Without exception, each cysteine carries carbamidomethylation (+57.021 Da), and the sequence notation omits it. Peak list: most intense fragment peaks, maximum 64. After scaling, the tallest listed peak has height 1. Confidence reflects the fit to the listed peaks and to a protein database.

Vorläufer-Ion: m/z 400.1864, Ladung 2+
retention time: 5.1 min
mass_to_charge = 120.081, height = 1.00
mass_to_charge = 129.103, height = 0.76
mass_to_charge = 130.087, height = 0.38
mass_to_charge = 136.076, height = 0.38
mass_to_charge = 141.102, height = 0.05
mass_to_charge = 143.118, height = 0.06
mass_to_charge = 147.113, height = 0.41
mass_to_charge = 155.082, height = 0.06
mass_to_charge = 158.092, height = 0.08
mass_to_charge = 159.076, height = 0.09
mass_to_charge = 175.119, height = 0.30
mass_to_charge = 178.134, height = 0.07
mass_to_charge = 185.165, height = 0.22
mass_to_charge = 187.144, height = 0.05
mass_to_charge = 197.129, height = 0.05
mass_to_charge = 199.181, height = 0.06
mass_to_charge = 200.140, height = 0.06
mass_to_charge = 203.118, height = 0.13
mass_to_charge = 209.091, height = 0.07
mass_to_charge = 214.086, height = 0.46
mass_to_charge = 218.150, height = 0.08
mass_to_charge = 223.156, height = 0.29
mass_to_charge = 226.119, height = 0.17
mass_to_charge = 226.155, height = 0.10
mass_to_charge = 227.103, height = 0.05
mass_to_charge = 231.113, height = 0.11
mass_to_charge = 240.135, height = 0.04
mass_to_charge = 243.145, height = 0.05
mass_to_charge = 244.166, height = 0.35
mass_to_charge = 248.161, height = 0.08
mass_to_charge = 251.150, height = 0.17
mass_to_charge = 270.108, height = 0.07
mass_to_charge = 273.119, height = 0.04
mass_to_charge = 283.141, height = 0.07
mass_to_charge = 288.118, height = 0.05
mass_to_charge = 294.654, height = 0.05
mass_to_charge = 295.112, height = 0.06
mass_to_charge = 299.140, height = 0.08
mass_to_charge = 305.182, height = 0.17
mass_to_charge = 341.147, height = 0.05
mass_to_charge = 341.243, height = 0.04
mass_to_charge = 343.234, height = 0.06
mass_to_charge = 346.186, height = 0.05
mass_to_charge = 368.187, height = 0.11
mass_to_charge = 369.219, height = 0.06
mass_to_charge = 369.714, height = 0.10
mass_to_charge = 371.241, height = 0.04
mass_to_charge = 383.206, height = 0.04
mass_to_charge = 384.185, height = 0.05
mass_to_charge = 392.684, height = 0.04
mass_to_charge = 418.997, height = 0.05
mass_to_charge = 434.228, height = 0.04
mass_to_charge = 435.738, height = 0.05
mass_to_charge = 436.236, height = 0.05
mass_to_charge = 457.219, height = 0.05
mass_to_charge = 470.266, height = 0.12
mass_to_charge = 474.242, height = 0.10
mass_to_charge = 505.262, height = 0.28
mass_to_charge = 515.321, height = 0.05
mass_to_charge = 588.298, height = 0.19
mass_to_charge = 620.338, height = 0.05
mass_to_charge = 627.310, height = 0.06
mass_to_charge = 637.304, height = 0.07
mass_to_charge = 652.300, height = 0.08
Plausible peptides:
1) FM[Oxidation]AESAK, probability 99%
Molecular formula: C34H54N8O12S | Error: +0.1 ppm | Cleavages seen: 6 of 6 | Neutral mass: 798.358 Da
Assignments:
- 120.08: imm F
- 129.10: y(1)-H2O+
- 130.09: y(1)-NH3+
- 147.11: y(1)+
- 200.14: y(2)-H2O+
- 218.15: y(2)+
- 231.11: b(2)-CH4SO+
- 270.11: internal AES-H2O
- 288.12: internal AES
- 295.11: b(2)+
- 305.18: y(3)+
- 368.19: precursor-CH4SO++
- 434.23: y(4)+
- 505.26: y(5)+
- 588.30: y(6)-CH4SO+
- 652.30: y(6)+

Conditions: Proteins were subjected to digestion with trypsin. Instrument: Q Exactive, HCD.